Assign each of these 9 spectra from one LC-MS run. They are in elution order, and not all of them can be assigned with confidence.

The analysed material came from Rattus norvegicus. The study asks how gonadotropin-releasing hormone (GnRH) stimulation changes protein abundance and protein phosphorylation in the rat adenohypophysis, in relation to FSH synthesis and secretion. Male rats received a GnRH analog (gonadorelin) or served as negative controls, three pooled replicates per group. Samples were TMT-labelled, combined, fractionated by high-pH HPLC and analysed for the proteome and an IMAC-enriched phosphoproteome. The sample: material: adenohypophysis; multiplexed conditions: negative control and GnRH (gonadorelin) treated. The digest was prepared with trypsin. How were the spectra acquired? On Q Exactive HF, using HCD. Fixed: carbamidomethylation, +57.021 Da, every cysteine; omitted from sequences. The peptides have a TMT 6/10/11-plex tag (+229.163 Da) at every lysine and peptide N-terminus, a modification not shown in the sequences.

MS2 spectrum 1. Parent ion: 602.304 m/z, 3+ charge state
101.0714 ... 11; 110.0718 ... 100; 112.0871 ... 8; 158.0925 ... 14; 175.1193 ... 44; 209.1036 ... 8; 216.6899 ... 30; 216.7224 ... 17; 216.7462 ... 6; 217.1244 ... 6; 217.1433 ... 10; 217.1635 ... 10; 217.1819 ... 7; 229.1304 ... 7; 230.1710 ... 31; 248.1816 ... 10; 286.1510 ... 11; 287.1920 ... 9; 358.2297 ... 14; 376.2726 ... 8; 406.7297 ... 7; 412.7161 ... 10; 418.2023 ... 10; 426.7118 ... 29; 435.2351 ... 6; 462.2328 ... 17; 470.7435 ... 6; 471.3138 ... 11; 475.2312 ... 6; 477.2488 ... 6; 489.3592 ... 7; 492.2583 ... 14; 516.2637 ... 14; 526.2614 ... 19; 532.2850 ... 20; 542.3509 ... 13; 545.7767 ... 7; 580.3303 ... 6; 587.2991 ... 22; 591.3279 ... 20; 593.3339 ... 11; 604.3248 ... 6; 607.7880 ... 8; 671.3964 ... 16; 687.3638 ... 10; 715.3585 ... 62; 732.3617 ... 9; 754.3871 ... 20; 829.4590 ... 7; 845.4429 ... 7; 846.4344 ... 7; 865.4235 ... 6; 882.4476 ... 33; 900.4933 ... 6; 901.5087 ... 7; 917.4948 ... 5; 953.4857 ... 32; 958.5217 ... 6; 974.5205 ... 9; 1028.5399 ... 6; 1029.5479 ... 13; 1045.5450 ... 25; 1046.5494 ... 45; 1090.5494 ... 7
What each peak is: 175.1193 is y1 | 435.2351 is y3 | 492.2583 is y4 | 591.3279 is y5 | 754.3871 is y6 | 882.4476 is y7 | 953.4857 is y8 | 477.2488 is y8++ | 1090.5494 is y9 | 545.7767 is y9++ | 516.2637 is b4 | 587.2991 is b5 | 715.3585 is b6 | 426.7118 is b7++ | 462.2328 is b8++ | 526.2614 is b9++ | 607.7880 is b10++ | 158.0925 is y1-NH3 | 475.2312 is y4-NH3 | 865.4235 is y7-NH3 | 687.3638 is a6 | 209.1036 is HA internal | 101.0714 is immonium Q | 110.0718 is immonium H | 112.0871 is immonium R-NH3 | 230.1710 is intact tag
Best candidate: DGGGAQHAQYVGPYR
Estimated confidence: 99%
Runners-up: -
Organism: Rattus norvegicus
Further peaks fit a co-eluting peptide: GALAETGAGAR (2+), giving 358.2297 is b2 | 471.3138 is b3 | 532.2850 is y6 | 542.3509 is b4 | 671.3964 is b5 | 732.3617 is y8 | 829.4590 is b7

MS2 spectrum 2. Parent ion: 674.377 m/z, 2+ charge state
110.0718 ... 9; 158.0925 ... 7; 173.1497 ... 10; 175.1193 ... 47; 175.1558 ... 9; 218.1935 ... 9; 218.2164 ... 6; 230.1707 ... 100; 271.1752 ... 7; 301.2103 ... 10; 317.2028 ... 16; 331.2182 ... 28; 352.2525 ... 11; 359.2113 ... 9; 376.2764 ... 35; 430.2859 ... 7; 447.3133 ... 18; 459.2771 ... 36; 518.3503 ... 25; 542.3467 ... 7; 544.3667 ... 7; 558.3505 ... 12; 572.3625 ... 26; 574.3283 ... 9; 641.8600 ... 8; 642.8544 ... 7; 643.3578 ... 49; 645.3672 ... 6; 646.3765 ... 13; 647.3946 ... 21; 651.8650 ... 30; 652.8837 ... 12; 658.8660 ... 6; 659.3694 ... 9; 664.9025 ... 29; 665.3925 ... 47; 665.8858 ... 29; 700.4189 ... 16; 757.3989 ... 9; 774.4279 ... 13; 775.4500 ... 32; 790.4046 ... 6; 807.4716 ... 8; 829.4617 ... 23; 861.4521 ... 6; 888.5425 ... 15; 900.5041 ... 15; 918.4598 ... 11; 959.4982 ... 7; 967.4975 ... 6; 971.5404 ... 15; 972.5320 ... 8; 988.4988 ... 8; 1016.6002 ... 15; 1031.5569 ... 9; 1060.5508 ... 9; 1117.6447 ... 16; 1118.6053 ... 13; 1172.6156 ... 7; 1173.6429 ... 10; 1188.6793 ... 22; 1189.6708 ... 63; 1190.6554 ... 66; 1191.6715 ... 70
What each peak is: 175.1193 is y1 | 574.3283 is y5 | 790.4046 is y7 | 918.4598 is y8 | 1031.5569 is y9 | 317.2028 is b1 | 430.2859 is b2 | 558.3505 is b3 | 645.3672 is b4 | 774.4279 is b5 | 959.4982 is b7 | 1060.5508 is b8 | 1173.6429 is b9 | 158.0925 is y1-NH3 | 271.1752 is y2-NH3 | 757.3989 is b5-NH3 | 230.1707 is intact tag
Best candidate: SLQSENATLR
Estimated confidence: 99%
Runners-up: -
Further peaks fit a co-eluting peptide: TQIQEAAK (2+), giving 376.2764 is y1 | 447.3133 is y2 | 459.2771 is b2 | 518.3503 is y3 | 572.3625 is b3 | 647.3946 is y4 | 700.4189 is b4 | 775.4500 is y5 | 829.4617 is b5 | 888.5425 is y6 | 900.5041 is b6 | 971.5404 is b7 | 1016.6002 is y7

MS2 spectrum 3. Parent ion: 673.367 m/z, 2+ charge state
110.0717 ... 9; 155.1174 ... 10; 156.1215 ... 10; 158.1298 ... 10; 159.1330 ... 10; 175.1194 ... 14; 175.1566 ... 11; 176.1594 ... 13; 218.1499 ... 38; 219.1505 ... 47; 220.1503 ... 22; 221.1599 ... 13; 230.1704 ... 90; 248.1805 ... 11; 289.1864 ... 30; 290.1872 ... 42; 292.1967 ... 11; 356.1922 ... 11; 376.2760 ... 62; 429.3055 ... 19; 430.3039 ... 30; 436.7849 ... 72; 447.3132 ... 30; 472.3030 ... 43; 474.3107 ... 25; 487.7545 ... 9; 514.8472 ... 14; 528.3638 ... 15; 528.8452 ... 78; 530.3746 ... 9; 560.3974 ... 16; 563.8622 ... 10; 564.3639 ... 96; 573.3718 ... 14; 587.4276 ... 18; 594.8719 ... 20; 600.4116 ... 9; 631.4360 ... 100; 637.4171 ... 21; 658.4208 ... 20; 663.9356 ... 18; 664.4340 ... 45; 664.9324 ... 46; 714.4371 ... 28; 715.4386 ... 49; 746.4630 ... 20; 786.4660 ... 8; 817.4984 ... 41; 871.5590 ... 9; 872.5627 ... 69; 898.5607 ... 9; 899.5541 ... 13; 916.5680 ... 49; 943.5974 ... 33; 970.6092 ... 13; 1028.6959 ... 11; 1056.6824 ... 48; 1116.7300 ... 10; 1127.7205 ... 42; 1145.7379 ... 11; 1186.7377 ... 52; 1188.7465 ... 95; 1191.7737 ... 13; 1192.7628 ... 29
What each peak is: 175.1194 is y1 | 356.1922 is y3-NH3 | 110.0717 is immonium H | 230.1704 is intact tag
Best candidate: FHLCSVPTR
Estimated confidence: 60%
Runners-up: another sequence or form (confidence 40%)

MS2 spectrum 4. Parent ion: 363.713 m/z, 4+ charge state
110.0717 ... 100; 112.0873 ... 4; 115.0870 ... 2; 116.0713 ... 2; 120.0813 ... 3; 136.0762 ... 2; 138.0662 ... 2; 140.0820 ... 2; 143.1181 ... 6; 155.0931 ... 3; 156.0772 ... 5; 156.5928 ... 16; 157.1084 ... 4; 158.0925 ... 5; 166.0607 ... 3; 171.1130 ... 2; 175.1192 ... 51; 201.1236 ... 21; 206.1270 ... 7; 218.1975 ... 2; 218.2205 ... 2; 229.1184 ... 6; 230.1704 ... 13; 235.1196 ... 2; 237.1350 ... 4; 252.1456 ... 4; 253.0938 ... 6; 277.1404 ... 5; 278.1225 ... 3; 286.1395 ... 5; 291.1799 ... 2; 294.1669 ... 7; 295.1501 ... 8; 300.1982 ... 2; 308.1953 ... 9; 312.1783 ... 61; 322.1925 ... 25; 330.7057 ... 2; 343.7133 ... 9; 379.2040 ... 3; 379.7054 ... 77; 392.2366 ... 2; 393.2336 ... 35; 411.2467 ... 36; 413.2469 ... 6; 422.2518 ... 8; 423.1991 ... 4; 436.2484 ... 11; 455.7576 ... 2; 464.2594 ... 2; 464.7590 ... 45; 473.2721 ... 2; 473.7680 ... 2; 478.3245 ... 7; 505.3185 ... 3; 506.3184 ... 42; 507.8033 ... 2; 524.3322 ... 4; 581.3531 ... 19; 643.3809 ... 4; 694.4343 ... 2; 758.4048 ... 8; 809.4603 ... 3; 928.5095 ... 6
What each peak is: 175.1192 is y1 | 312.1783 is y2 | 156.5928 is y2++ | 411.2467 is y3 | 206.1270 is y3++ | 524.3322 is y4 | 581.3531 is y5 | 291.1799 is y5++ | 694.4343 is y6 | 809.4603 is y7 | 473.7680 is y8++ | 393.2336 is b1 | 506.3184 is b2 | 643.3809 is b3 | 322.1925 is b3++ | 758.4048 is b4 | 379.7054 is b4++ | 436.2484 is b5++ | 928.5095 is b6 | 464.7590 is b6++ | 157.1084 is y1-H2O | 158.0925 is y1-NH3 | 294.1669 is y2-H2O | 295.1501 is y2-NH3 | 455.7576 is b6-H2O++ | 478.3245 is a2 | 143.1181 is LG-CO internal | 171.1130 is LG internal | 201.1236 is DL-CO internal | 229.1184 is DL internal | 237.1350 is VH internal | 253.0938 is HD internal | 286.1395 is DLG internal | 423.1991 is HDLG internal | 110.0717 is immonium H | 112.0873 is immonium R-NH3 | 136.0762 is immonium Y | 230.1704 is intact tag
Best candidate: YLHDLGIVHR
Estimated confidence: 99%
Runners-up: -
Organism: Rattus norvegicus

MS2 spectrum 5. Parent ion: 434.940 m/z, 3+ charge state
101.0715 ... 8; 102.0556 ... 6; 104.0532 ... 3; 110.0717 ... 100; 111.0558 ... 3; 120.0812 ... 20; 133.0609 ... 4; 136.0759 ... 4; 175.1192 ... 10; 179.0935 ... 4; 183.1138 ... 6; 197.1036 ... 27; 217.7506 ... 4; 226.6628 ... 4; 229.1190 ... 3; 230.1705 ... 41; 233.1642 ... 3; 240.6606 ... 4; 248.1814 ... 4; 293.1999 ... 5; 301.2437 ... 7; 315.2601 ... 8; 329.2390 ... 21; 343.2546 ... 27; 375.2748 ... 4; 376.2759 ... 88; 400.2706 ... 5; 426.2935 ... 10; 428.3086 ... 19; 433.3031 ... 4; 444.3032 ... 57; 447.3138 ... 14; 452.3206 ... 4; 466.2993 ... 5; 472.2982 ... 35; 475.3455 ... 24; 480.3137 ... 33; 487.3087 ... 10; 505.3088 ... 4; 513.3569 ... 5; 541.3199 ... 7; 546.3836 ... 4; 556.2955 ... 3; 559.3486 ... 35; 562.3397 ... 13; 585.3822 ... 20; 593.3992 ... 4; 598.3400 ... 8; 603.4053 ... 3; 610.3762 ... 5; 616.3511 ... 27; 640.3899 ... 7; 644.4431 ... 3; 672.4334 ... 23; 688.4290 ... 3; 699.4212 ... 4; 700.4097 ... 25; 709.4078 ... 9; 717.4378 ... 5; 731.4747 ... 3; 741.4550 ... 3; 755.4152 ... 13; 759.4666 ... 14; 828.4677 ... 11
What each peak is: 376.2759 is y1 | 475.3455 is y2 | 603.4053 is y3 | 343.2546 is b1 | 472.2982 is b2 | 585.3822 is b3 | 700.4097 is b4 | 828.4677 is b5 | 315.2601 is a1 | 444.3032 is a2 | 101.0715 is immonium Q | 102.0556 is immonium E | 230.1705 is intact tag
Best candidate: IELDQVK
Estimated confidence: 99%
Runners-up: -
Organism: Rattus norvegicus

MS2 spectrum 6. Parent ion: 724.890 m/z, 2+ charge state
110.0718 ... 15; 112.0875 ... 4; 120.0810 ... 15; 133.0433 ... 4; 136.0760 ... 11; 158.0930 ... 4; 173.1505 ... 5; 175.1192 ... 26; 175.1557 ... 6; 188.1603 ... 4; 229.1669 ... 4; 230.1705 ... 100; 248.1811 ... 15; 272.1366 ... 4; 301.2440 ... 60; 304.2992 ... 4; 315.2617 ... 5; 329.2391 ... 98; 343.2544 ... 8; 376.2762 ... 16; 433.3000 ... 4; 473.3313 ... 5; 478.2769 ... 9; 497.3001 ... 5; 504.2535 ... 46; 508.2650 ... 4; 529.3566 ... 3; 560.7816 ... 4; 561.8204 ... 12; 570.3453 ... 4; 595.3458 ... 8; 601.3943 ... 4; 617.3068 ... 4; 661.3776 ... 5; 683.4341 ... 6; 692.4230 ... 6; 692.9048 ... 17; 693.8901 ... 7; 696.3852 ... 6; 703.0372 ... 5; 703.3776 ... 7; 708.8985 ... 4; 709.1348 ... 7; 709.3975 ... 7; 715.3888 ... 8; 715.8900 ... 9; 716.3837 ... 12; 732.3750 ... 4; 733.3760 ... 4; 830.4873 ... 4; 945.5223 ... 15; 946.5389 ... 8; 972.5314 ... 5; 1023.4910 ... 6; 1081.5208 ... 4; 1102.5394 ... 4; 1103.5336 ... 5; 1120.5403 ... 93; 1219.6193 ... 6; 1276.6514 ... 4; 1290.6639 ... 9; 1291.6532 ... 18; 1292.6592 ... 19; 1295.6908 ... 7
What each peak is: 175.1192 is y1 | 504.2535 is y4 | 1023.4910 is y9 | 1120.5403 is y10 | 560.7816 is y10++ | 329.2391 is b1 | 570.3453 is b4 | 683.4341 is b5 | 830.4873 is b6 | 945.5223 is b7 | 158.0930 is y1-NH3 | 272.1366 is y2-NH3 | 1102.5394 is y10-H2O | 301.2440 is a1 | 715.8900 is precursor-H2O++ | 716.3837 is precursor-NH3++ | 112.0875 is immonium R-NH3 | 120.0810 is immonium F | 230.1705 is intact tag | 1103.5336 is y10-H2O isotope
Best candidate: VPSGLFDTNNR
Estimated confidence: 99%
Runners-up: -

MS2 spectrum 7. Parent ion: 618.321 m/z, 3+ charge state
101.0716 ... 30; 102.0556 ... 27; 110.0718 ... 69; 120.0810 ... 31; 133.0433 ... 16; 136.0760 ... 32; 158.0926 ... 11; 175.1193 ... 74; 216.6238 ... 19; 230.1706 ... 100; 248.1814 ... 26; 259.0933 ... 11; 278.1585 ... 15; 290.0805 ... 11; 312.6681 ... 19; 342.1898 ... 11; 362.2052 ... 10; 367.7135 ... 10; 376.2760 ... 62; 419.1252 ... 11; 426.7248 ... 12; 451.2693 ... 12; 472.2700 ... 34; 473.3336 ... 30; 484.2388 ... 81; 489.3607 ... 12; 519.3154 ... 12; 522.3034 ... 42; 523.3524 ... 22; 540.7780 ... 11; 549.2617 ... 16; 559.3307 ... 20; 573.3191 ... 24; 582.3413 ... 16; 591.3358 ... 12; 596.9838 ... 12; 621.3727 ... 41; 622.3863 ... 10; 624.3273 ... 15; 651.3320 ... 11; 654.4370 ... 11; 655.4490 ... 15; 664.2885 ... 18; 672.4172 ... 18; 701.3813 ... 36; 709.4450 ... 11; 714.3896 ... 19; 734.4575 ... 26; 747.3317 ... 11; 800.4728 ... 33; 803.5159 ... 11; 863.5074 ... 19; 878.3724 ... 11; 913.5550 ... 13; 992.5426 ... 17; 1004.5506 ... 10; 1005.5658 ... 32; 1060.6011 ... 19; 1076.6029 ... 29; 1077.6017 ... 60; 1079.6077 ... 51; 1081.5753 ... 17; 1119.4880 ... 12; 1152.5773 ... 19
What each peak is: 175.1193 is y1 | 451.2693 is y3 | 522.3034 is y4 | 621.3727 is y5 | 734.4575 is y6 | 863.5074 is y7 | 992.5426 is y8 | 1152.5773 is y9 | 472.2700 is b3 | 573.3191 is b4 | 701.3813 is b5 | 1119.4880 is b8 | 158.0926 is y1-NH3 | 419.1252 is CEE internal | 101.0716 is immonium Q | 102.0556 is immonium E | 133.0433 is immonium C(cam) | 136.0760 is immonium Y | 230.1706 is intact tag
Best candidate: GGQTQCEELVAYLR
Estimated confidence: 99%
Runners-up: -
Organism: Rattus norvegicus

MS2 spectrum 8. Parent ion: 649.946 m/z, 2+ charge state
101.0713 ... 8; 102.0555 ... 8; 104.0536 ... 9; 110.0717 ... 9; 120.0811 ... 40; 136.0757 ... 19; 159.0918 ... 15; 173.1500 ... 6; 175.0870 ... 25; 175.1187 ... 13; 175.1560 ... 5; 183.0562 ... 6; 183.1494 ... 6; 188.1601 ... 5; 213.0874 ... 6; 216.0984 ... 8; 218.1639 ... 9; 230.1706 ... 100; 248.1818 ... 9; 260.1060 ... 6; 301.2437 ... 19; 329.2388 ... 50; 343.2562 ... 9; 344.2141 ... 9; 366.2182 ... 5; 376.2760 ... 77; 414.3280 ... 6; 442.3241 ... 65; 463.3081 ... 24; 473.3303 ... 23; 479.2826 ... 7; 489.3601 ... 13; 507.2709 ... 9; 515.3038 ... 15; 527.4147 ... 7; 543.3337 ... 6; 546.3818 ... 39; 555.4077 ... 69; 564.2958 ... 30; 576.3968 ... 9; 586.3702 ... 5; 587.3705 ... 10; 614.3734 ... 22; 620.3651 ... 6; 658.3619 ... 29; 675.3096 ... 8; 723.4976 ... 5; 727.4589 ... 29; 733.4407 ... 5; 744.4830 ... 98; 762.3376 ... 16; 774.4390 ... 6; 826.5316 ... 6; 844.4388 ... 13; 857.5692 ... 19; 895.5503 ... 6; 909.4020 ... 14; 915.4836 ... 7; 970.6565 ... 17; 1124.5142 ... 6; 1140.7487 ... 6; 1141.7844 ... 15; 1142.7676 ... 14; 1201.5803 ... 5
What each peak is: 376.2760 is y1 | 463.3081 is y2 | 576.3968 is y3 | 744.4830 is y5 | 857.5692 is y6 | 970.6565 is y7 | 329.2388 is b1 | 442.3241 is b2 | 555.4077 is b3 | 723.4976 is b5 | 727.4589 is y5-NH3 | 301.2437 is a1 | 414.3280 is a2 | 527.4147 is a3 | 230.1706 is intact tag
Best candidate: VLLPAISK
Estimated confidence: 99%
Runners-up: -
Organism: Rattus norvegicus
Further peaks fit a co-eluting peptide: IGDVLVSQFSGENAER (3+), giving 175.1187 is y1 | 515.3038 is b3 | 614.3734 is b4 | 675.3096 is y6 | 762.3376 is y7 | 909.4020 is y8

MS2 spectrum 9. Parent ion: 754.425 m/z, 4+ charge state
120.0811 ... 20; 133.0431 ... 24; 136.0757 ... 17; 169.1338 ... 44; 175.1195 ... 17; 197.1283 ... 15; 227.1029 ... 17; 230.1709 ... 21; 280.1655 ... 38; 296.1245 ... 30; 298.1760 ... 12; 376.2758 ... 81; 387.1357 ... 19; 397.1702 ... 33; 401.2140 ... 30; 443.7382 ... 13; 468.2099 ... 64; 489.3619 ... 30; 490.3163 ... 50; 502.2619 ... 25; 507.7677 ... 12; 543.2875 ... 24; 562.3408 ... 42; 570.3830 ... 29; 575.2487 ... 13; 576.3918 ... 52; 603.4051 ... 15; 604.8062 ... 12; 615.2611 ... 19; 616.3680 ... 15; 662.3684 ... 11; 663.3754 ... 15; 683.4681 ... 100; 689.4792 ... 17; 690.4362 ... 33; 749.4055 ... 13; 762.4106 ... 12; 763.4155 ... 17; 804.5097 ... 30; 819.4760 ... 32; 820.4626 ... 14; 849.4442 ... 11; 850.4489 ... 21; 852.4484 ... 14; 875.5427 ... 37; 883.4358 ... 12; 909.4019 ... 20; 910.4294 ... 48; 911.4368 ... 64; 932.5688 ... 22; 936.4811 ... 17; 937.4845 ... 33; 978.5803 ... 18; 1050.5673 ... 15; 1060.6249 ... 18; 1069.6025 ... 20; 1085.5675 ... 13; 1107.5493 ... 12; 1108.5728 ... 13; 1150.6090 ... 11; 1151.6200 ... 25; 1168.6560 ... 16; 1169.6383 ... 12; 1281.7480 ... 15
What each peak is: 376.2758 is y1 | 490.3163 is y2 | 603.4051 is y3 | 690.4362 is y4 | 819.4760 is y5 | 932.5688 is y6 | 1060.6249 is y7 | 570.3830 is b3 | 683.4681 is b4 | 1069.6025 is b7 | 1168.6560 is b8 | 1281.7480 is b9 | 280.1655 is LPS-H2O internal | 298.1760 is LPS internal | 387.1357 is PEC internal | 575.2487 is PSTMSA internal | 133.0431 is immonium C(cam) | 230.1709 is intact tag
Best candidate: VQILPECVLPSTMSAVQLESLNK
Estimated confidence: 99%
Runners-up: -
Organism: Rattus norvegicus